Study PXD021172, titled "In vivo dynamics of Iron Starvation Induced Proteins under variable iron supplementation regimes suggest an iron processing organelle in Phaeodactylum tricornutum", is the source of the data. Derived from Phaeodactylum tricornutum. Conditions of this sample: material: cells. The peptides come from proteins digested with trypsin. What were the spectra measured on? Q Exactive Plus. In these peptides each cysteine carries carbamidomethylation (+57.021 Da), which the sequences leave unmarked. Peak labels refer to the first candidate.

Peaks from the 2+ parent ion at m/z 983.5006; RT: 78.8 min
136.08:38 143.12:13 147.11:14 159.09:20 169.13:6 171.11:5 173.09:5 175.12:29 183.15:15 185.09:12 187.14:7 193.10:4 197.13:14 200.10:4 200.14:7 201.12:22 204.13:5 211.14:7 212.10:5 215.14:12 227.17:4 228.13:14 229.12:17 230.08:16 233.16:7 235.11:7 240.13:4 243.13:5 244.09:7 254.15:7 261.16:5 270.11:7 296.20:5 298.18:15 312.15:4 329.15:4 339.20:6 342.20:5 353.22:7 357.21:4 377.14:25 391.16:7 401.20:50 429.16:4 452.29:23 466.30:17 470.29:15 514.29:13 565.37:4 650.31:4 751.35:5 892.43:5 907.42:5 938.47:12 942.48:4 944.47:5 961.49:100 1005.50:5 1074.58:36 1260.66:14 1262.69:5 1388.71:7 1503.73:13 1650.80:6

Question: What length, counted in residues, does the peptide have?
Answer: Residue count: 17.

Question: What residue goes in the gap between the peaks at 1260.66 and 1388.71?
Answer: It works out to 128.05, which fits glutamine (Q) (residue mass 128.06).

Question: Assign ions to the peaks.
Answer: 175.12 -> y1, 650.31 -> y6, 751.35 -> y7, 961.49 -> y9, 1074.58 -> y10, 1260.66 -> y11, 1388.71 -> y12, 1503.73 -> y13, 1650.80 -> y14, 892.43 -> b7, 1005.50 -> b8, 944.47 -> y9-NH3, 185.09 -> b2-H2O, 298.18 -> b3-H2O, 391.16 -> internal FDQ, 159.09 -> immonium W

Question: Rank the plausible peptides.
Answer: TTIFDQWLPLTGTESTR, 99%